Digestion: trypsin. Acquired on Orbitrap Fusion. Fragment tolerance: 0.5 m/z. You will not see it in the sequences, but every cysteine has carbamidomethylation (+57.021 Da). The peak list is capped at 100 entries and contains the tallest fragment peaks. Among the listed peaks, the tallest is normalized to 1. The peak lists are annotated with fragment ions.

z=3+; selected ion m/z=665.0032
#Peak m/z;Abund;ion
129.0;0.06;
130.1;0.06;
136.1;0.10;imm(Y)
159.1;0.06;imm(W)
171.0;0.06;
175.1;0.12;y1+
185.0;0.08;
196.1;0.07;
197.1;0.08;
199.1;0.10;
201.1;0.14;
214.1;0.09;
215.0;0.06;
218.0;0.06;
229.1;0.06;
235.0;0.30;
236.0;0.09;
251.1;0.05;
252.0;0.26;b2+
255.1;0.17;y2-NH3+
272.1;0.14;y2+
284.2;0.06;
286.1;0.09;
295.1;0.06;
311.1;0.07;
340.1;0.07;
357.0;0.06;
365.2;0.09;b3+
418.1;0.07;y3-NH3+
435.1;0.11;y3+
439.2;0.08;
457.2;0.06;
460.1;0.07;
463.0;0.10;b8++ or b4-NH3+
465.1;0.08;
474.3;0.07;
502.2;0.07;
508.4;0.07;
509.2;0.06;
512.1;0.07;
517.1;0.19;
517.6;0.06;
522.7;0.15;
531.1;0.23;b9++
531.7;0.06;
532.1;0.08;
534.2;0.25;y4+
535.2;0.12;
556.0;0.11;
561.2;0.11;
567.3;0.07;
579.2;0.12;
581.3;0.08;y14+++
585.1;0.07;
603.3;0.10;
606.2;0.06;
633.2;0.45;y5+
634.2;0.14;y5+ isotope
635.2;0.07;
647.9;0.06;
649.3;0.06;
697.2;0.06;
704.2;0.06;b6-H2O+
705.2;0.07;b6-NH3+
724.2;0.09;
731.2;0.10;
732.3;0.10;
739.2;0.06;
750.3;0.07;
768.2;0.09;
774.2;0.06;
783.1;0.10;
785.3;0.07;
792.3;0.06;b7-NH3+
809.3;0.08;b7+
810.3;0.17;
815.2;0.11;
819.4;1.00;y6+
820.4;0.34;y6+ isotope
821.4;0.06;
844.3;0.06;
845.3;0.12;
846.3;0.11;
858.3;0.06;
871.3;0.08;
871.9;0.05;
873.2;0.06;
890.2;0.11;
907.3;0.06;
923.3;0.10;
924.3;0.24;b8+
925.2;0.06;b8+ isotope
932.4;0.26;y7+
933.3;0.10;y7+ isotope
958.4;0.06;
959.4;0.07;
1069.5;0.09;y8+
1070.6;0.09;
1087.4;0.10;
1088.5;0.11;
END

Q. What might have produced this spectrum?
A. NHLDLESDHLWVVYPR - 99%

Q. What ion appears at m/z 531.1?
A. m/z 531.1: b9++, the first 9 residues (NHLDLESDH), charge 2+.